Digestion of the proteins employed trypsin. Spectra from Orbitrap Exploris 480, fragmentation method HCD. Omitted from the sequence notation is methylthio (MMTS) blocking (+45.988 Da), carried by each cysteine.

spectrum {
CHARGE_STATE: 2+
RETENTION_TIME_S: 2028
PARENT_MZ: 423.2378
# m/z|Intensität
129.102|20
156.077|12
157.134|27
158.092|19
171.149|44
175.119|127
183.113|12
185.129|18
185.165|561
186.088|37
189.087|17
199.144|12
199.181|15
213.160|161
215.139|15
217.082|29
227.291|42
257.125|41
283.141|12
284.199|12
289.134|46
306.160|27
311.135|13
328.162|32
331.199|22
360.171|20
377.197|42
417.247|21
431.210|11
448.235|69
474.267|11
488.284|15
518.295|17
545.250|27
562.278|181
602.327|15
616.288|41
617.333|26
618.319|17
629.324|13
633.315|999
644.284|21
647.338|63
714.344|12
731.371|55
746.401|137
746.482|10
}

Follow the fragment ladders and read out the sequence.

The precursor m/z of 423.2378 at charge 2+ translates to a neutral mass of 844.461 Da.

The y series goes from the C-terminus, and its starting value is water plus a proton (19.018):
y1 175.119: +156.101 = R
y2 306.160: +131.041 = M
y3 377.197: +71.037 = A
y4 448.235: +71.038 = A
y5 562.278: +114.043 = N
y6 633.315: +71.037 = A
y7 746.401: +113.086 = L/I
The last y ion falls 99.07 short of MH+, which corresponds to V

b ions, from the N-terminus, starting at a proton (1.007):
b2 213.160: +212.153 = maybe L/I + V; order not shown
b3 284.199: +71.039 = A

VIANAAMR is the matched peptide, and its calculated mass is 844.459 Da. The mass differences alone cannot distinguish L from I.

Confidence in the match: confident
Fragment annotation:
175.119  y(1)
306.160  y(2)
377.197  y(3)
448.235  y(4)
562.278  y(5)
633.315  y(6)
746.401  y(7)
213.160  b(2)
284.199  b(3)
158.092  y(1)-NH3
289.134  y(2)-NH3
360.171  y(3)-NH3
431.210  y(4)-NH3
545.250  y(5)-NH3
616.288  y(6)-NH3
185.165  a(2)
157.134  int. IA-CO
185.129  int. IA
186.088  int. AN
257.125  int. ANA
328.162  int. ANAA